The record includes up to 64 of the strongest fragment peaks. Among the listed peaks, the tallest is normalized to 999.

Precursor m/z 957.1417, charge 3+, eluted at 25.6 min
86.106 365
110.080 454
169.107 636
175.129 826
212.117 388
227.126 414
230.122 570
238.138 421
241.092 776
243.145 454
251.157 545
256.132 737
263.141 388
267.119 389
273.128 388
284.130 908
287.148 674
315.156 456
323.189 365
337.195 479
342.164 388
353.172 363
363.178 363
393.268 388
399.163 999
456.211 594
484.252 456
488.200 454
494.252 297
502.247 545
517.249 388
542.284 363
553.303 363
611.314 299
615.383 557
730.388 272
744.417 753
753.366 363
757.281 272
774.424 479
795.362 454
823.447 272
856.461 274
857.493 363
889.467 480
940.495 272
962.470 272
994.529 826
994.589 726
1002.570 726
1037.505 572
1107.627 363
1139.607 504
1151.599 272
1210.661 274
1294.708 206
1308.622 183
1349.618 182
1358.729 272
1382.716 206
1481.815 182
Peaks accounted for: 251.157 = y4(2+), 889.467 = y8, 1002.570 = y9, 1139.607 = y10, 1210.661 = y11, 856.461 = y16(2+), 940.495 = y18(2+), 263.141 = b2, 1308.622 = b13-H2O
Top candidate: YVPADDLTDPAPASVFAHLDATTVLNR (prob. 0.90)
Calculated monoisotopic mass: 2868.4294 Da | Mass error: -9.1 ppm | Bond coverage: 8 of 26 | Protein: ATP synthase subunit beta (atpD, P55988) | Species: Helicobacter pylori | Measured neutral mass: 2868.403 Da | Specificity: one end was not made by the enzyme

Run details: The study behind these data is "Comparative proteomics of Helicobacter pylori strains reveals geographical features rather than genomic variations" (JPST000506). Conditions of this sample: organism: Helicobacter pylori. The proteins were cleaved with trypsin.